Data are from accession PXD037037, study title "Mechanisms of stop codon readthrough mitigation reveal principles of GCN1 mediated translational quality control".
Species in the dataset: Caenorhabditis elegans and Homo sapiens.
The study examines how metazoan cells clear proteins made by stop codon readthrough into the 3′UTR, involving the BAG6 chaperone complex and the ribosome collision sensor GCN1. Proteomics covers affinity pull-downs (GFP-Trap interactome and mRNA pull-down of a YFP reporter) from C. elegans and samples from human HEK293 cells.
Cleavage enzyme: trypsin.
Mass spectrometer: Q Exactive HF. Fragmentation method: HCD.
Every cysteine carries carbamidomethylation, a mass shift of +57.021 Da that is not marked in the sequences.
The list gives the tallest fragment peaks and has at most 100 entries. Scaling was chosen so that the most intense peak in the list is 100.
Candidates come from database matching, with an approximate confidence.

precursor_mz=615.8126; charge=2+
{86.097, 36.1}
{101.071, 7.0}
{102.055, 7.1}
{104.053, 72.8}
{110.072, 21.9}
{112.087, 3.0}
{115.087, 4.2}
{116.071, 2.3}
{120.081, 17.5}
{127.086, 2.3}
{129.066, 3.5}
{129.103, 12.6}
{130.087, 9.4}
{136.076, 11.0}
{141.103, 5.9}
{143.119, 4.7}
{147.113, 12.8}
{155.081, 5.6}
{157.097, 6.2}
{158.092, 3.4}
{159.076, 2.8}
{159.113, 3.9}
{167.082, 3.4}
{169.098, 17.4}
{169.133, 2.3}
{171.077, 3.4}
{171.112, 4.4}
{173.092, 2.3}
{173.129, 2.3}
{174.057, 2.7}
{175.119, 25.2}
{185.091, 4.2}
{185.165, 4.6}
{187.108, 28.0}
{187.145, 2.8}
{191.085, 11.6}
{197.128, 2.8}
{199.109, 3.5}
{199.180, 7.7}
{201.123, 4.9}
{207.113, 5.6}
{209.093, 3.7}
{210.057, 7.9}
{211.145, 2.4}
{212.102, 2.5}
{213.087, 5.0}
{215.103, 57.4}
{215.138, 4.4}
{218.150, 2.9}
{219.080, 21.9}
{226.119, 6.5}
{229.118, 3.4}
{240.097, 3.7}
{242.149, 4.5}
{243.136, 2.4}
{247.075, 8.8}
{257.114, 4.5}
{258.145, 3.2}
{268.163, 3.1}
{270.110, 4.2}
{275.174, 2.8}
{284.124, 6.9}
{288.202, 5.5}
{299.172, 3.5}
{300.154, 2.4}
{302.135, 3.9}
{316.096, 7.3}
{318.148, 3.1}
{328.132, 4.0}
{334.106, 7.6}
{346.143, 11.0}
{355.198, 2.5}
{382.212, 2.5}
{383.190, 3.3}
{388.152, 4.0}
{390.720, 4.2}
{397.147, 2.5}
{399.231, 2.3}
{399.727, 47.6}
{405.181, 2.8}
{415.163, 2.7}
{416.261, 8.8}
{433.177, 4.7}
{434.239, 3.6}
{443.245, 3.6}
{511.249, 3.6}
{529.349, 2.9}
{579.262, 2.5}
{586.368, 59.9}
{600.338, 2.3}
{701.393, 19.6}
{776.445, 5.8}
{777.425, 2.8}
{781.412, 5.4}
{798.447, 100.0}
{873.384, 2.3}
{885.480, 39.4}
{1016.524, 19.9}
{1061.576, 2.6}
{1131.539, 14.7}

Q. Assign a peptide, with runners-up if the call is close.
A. {"VDMSPDGLQIR": 0.99}

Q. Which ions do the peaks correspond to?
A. 175.119 y1+; 288.202 y2+; 416.261 y3+; 529.349 y4+; 586.368 y5+; 701.393 y6+; 798.447 y7+; 399.727 y7++; 885.480 y8+; 443.245 y8++; 1016.524 y9+; 1131.539 y10+; 215.103 b2+; 346.143 b3+; 433.177 b4+; 158.092 y1-NH3+; 399.231 y3-NH3+; 781.412 y7-NH3+; 390.720 y7-H2O++; 434.239 y8-H2O++; 328.132 b3-H2O+; 415.163 b4-H2O+; 187.108 a2+; 318.148 a3+; 405.181 a4+; 143.119 int. GL-CO; 157.097 int. SP-CO; 167.082 int. SP-H2O; 171.112 int. GL; 185.091 int. SP; 191.085 int. MS-CO; 213.087 int. PD; 219.080 int. MS; 242.149 int. LQ; 247.075 int. DM; 270.110 int. PDG; 299.172 int. GLQ; 316.096 int. DMS-H2O; 334.106 int. DMS; 383.190 int. PDGL; 511.249 int. PDGLQ; 86.097 L/I immonium; 101.071 Q immonium; 104.053 M immonium; 112.087 R-NH3 immonium

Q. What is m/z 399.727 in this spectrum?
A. The ion at m/z 399.727 is y7++, corresponding to the last 7 residues (PDGLQIR), charge 2+.